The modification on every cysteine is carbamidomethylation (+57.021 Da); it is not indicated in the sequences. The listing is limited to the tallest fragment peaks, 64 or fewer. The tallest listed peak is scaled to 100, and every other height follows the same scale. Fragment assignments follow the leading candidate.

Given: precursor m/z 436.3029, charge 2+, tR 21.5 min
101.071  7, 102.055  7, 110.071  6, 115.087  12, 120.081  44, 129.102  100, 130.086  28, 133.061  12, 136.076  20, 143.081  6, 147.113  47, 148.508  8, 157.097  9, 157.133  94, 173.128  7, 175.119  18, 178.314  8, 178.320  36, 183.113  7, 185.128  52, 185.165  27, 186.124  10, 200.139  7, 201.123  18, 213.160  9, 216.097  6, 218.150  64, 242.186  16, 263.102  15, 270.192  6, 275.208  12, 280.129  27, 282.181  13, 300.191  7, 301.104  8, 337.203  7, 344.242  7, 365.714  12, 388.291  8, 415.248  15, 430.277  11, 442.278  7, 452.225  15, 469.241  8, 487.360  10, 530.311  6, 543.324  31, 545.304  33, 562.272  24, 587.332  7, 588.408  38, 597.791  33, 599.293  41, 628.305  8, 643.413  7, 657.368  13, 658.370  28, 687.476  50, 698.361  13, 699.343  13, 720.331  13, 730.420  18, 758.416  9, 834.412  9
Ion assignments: 147.113 -> y(1), 275.208 -> y(2), 388.291 -> y(3), 487.360 -> y(4), 588.408 -> y(5), 687.476 -> y(6), 344.242 -> y(6) 2+, 185.128 -> b(2), 129.102 -> y(1)-H2O, 130.086 -> y(1)-NH3, 157.133 -> a(2), 282.181 -> internal VTV-H2O, 300.191 -> internal VTV
Match: ALVTVLKK
P(correct): 99%
Formula: C41H78N10O10
Precursor error: +1.2 ppm
Intensity explained: 37%
Backbone bonds with an ion: 6 of 7
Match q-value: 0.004
Residues the ladder does not order: A1-L2

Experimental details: The proteins had been digested by trypsin. Tandem mass spectra were obtained by HCD.